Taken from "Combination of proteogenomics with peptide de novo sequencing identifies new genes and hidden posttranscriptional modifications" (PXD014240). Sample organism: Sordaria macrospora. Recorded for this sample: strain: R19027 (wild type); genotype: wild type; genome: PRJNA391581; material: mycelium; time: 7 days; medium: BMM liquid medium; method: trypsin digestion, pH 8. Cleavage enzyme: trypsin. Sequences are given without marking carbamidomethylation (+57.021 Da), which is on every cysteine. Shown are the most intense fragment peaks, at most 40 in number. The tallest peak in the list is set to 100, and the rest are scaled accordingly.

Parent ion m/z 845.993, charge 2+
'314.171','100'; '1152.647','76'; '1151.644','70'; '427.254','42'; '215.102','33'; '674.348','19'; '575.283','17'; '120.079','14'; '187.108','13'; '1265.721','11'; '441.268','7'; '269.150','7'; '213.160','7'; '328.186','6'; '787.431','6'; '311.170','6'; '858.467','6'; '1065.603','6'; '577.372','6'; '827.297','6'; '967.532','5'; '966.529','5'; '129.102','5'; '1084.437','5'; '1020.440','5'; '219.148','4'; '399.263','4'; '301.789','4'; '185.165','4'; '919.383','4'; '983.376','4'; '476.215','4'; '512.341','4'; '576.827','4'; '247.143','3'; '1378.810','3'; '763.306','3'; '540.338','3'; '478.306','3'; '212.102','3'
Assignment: DVVLLPASGYVVIAFK [probable, 90%]
Mods: none
Chemical formula: C82H131N17O21
Intensity explained: 77%
Bond coverage: 6 of 15
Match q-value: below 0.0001
Protein match: Multicopper oxidase (SMACR_03042, A0A8S8ZTW7)
Organism: Sordaria macrospora
Order not fixed by the main ion series: D1-V2, P6-V11, I13-K16
Matched peaks:
120.079	imm(F)
129.102	y1-H2O
185.165	int VL-CO
187.108	a2
213.160	int VL
215.102	b2
314.171	b3
399.263	a4
427.254	b4
476.215	int PASGY
478.306	y4
512.341	a5
540.338	b5
575.283	int PASGYV
577.372	y5
966.529	y9-NH3
967.532	y9-NH3+i
1151.644	y11
1152.647	y11+i